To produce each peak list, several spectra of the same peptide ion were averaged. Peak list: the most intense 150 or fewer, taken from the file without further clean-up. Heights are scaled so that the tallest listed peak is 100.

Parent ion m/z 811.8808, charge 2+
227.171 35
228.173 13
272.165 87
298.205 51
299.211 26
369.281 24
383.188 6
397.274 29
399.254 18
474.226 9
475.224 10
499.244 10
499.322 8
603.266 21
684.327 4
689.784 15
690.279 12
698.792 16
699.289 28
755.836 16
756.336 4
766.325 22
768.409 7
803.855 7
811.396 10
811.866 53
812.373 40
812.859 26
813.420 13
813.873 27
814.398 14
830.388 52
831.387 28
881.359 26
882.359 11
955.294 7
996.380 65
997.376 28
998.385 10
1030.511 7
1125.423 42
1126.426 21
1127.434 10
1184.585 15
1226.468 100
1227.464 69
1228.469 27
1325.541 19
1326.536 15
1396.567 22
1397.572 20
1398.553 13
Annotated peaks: [(227.171, "b_2"), (228.173, "b_2 isotope"), (272.165, "y_2"), (298.205, "b_3"), (369.281, "a_4"), (397.274, "b_4"), (474.226, "y_4"), (603.266, "y_5"), (689.784, "y_12-H2O^2"), (690.279, "y_12-H2O^2 isotope"), (698.792, "y_12^2"), (766.325, "y_6"), (811.866, "precursor^2"), (812.373, "precursor^2 isotope"), (881.359, "y_7"), (882.359, "y_7 isotope"), (996.380, "y_8"), (997.376, "y_8 isotope"), (998.385, "y_8 2nd isotope"), (1125.423, "y_9"), (1126.426, "y_9 isotope"), (1127.434, "y_9 2nd isotope"), (1226.468, "y_10"), (1227.464, "y_10 isotope"), (1228.469, "y_10 2nd isotope"), (1325.541, "y_11"), (1326.536, "y_11 isotope"), (1396.567, "y_12"), (1397.572, "y_12 isotope"), (1398.553, "y_12 2nd isotope")]
Interpretation: LLAVTEDDYESDPR
Probability correct: 99%
Lower-ranked matches: none close
Chemical formula: C69H107N17O28 | Calculated mass: 1621.7471 Da | Intensity explained: 73% | Bonds covered: 10 of 13

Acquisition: organism=Zea mays. Precursor fragmentation: CID.